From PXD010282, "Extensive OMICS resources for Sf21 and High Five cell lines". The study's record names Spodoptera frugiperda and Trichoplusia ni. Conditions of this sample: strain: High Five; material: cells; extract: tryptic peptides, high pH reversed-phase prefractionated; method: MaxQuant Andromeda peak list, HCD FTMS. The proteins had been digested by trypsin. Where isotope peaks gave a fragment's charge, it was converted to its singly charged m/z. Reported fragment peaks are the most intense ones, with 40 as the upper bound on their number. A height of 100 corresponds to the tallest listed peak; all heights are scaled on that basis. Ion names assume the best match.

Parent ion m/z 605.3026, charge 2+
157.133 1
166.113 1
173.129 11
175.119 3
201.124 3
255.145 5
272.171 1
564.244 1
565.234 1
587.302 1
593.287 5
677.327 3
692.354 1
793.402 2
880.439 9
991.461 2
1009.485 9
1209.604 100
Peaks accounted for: 175.119 y1; 593.287 y5; 692.354 y6; 793.402 y7; 880.439 y8; 1009.485 y9; 201.124 b2; 991.461 y9-H2O; 173.129 a2; 1209.604 precursor
Best candidate: SIESTVSETTR
Certainty: 99%
Calculated mass: 1208.5885 Da
Mass error: +1.8 ppm
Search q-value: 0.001
Species: Trichoplusia ni
Observed mass: 1208.591 Da
Order not fixed by the main ion series: S1-I2, S7-T10